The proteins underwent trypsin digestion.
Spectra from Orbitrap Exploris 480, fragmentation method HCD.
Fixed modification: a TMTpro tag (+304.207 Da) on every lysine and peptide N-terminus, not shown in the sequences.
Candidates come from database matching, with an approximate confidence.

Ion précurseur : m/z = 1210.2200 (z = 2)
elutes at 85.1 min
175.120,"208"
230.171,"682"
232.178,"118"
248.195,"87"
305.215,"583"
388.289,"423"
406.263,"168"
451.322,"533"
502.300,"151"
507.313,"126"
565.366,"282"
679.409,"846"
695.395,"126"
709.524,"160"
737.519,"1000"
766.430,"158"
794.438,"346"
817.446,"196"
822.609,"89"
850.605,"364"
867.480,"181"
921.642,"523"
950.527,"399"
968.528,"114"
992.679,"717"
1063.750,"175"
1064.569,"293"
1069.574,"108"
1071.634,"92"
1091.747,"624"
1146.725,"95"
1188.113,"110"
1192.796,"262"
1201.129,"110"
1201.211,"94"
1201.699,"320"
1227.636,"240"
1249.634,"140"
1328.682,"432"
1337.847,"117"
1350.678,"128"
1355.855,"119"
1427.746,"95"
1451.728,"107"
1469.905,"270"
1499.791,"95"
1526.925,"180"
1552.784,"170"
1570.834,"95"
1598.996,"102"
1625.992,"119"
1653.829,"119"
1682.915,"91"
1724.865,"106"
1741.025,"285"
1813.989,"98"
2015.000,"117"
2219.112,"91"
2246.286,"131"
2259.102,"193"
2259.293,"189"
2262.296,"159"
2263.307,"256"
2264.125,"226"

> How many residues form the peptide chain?
A total of 14 residues.

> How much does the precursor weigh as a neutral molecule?
The m/z less the proton mass (1.00728), all multiplied by 2, is 2418.425 Da.

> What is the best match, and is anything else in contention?
KLAAVTYNGVDNNK - 0.99

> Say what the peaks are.
y1	451.322
y2	565.366
y3	679.409
y4	794.438
y6	950.527
y7	1064.569
y8	1227.636
y9	1328.682
y10	1427.746
y13	1682.915
b1	737.519
b2	850.605
b3	921.642
b4	992.679
b5	1091.747
b6	1192.796
b7	1355.855
b8	1469.905
b9	1526.925
b10	1625.992
b11	1741.025
b7-H2O	1337.847
a1	709.524
a2	822.609
a5	1063.750
prec-H2O++	1201.211
prec-NH3++	1201.699
cleaved tag	305.215
Likely also present: TTSTATTTTTTTESVEEVVR, 2+, precursor 1210.12. Ions: y1 175.120, y4 502.300, b2 507.313, b4 695.395, b5 766.430, y7 817.446, b6 867.480, b7 968.528, b8 1069.574, y11 1249.634, y12 1350.678, y13 1451.728, y14 1552.784, y15 1653.829, y16 1724.865